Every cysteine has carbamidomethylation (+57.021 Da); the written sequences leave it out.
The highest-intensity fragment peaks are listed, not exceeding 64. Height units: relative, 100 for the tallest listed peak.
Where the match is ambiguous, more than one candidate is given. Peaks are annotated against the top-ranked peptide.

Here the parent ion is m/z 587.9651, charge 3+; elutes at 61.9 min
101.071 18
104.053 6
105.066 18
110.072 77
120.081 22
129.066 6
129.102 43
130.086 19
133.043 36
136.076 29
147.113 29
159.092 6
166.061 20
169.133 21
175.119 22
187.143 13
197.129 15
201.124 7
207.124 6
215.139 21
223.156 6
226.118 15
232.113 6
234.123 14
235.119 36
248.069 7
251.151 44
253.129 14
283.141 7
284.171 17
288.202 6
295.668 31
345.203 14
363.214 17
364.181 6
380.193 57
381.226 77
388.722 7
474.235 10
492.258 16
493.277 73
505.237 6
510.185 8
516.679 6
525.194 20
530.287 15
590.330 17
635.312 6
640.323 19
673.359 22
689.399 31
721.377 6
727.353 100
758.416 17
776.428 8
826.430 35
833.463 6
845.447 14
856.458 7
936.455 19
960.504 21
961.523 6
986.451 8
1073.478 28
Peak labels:
- 147.113: y1 +K
- 284.171: y2 +H
- 381.226: y3 +P
- 640.323: y5 +MQ
- 727.353: y6 +S
- 364.181: y6(2+)
- 826.430: y7 +V
- 986.451: y8 +C
- 1073.478: y9 +S
- 635.312: y11(2+) +PV
- 251.151: b2 +LH
- 380.193: b3 +E
- 493.277: b4 +L
- 590.330: b5 +P
- 295.668: b5(2+)
- 689.399: b6 +V
- 345.203: b6(2+)
- 776.428: b7 +S
- 388.722: b7(2+)
- 936.455: b8 +C
- 129.102: y1-18
- 130.086: y1-17
- 363.214: y3-18
- 492.258: y4-17
- 758.416: b7-18
- 223.156: a2
- 169.133: PV-28 internal
- 197.129: PV internal
- 207.124: PH-28 internal
- 226.118: QP internal
- 235.119: PH internal
- 248.069: SC internal
- 101.071: Q immonium
- 104.053: M immonium
- 110.072: H immonium
- 133.043: C(cam) immonium
Rank 1: LHELPVSCVSMQPHK (confidence 99%)
Modified residues: only the fixed ones
Elemental formula: C76H124N22O22S2
Monoisotopic mass: 1760.8702 Da
Precursor mass error: +1.9 ppm
Matched intensity: 73%
Taxon: Homo sapiens
Observed mass: 1760.873 Da

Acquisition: organism=Homo sapiens. Sample details: material: ejaculated spermatozoa. The sample was digested using trypsin. Fragmentation was carried out by HCD.